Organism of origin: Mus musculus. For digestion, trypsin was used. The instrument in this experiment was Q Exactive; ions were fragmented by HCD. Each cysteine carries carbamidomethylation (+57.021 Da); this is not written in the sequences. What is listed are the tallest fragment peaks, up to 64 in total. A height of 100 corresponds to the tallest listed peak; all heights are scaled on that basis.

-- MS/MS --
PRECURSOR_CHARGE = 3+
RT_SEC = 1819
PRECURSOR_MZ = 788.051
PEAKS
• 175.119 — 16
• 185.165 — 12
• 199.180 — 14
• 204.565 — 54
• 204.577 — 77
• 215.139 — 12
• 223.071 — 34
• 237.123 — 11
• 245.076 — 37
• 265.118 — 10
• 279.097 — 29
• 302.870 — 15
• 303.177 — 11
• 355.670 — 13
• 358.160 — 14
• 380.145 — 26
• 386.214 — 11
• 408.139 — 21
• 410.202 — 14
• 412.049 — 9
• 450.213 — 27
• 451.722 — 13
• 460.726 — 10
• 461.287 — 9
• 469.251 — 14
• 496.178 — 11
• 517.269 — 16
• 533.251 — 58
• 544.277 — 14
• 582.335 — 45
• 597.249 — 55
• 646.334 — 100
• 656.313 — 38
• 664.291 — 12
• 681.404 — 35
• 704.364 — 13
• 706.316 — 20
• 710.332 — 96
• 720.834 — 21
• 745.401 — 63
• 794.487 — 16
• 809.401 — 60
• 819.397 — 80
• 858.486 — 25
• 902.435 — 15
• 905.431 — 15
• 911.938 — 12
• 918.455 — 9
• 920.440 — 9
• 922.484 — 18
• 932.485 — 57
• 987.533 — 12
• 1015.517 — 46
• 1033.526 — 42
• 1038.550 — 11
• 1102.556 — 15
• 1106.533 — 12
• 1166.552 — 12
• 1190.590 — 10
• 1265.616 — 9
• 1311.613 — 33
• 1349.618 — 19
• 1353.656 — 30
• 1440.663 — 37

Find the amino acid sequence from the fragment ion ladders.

Precursor: m/z 788.051; charge: 3+; neutral mass: 2361.131 Da.

y-ion ladder, read starting at the C-terminus, from H2O plus a proton (19.018):
y1 175.119: +156.101 = R
y2 303.177: +128.058 = Q
y3 450.213: +147.036 = M(+15.99)
y4 597.249: +147.036 = M(+15.99)
y5 710.332: +113.083 = L/I
y6 809.401: +99.069 = V
y7 922.484: +113.083 = L/I
y9 1166.552: +244.068 = a gap that may be D + E (this step gives no order)
MH+ exceeds the last y ion by 1195.59, corresponding to an open gap

Stepping through the b ions from the N-terminus, beginning from a proton (1.007):
b? 461.287: +460.280 = an open gap
b? 819.397: +358.110 = an open gap
b? 932.485: +113.088 = L/I
b? 1033.526: +101.041 = T
b? 1311.613: +278.087 = a gap that may be D + Y, or M + M(+15.99) (this step gives no order)
b? 1440.663: +129.050 = E

The complement of y 1166.552 lies 163.07 from b 1033.526: Y
The complement of y 1166.552 lies 115.02 from b 1311.613: D

Partial sequence: [gap 460.280][gap 358.110]LTYDELVLM(+15.99)M(+15.99)QR. I and L are not distinguished.

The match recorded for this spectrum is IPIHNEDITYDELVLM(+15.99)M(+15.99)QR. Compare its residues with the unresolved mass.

IPIH accounts for the 460.280 gap (calc. 460.280).
NED accounts for the 358.110 gap (calc. 358.112).
Calculated mass 2361.134 Da; observed 2361.131 Da.

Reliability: 99%
Assigned peaks: 175.119 = y1; 303.177 = y2; 450.213 = y3; 597.249 = y4; 710.332 = y5; 355.670 = y5^2+; 809.401 = y6; 922.484 = y7; 1166.552 = y9; 461.287 = b4; 819.397 = b7; 410.202 = b7^2+; 932.485 = b8; 1033.526 = b9; 517.269 = b9^2+; 1311.613 = b11; 656.313 = b11^2+; 1440.663 = b12; 720.834 = b12^2+; 386.214 = y3-CH4SO; 533.251 = y4-CH4SO; 646.334 = y5-CH4SO; 745.401 = y6-CH4SO; 858.486 = y7-CH4SO; 987.533 = y8-CH4SO; 1102.556 = y9-CH4SO; 1265.616 = y10-CH4SO; 1015.517 = b9-H2O; 215.139 = IT internal; 237.123 = TY-CO internal; 245.076 = ED internal; 265.118 = TY internal; 279.097 = YD internal; 358.160 = EDI internal; 380.145 = TYD internal; 408.139 = YDE internal; 496.178 = HNED internal; 706.316 = PIHNED internal